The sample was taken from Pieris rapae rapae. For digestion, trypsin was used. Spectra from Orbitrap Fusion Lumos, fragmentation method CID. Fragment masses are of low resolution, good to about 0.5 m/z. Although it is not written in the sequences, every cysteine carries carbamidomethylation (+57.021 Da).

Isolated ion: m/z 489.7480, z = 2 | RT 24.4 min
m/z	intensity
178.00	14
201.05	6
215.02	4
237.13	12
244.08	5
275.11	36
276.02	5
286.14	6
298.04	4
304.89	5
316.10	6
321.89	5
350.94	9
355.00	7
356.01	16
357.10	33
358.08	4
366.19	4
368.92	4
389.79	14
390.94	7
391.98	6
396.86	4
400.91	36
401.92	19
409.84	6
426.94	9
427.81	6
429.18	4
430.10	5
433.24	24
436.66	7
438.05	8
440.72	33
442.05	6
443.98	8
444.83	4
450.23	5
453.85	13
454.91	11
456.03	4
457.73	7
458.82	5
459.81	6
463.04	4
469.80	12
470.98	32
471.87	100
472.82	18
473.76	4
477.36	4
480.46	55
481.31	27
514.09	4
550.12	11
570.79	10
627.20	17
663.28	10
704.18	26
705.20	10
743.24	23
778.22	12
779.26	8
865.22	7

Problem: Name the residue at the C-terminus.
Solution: It is lysine (K).

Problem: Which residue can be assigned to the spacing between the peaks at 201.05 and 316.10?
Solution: The difference is 115.05, which corresponds to aspartate (D), residue mass 115.03.

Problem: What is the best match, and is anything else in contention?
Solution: LSDICDKK [99%]

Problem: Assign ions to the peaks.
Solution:
mz,ion
480.46,precursor-H2O++
275.11,y2
704.18,b6
433.24,y7++
389.79,y6++
778.22,y6
550.12,y4
705.20,b6 13C
663.28,y5
779.26,y6 13C
865.22,y7
316.10,b3
201.05,b2
298.04,b3-H2O
429.18,b4

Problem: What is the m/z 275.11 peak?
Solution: Peak at m/z 275.11, assigned y2: the last 2 residues (KK), charge 1+.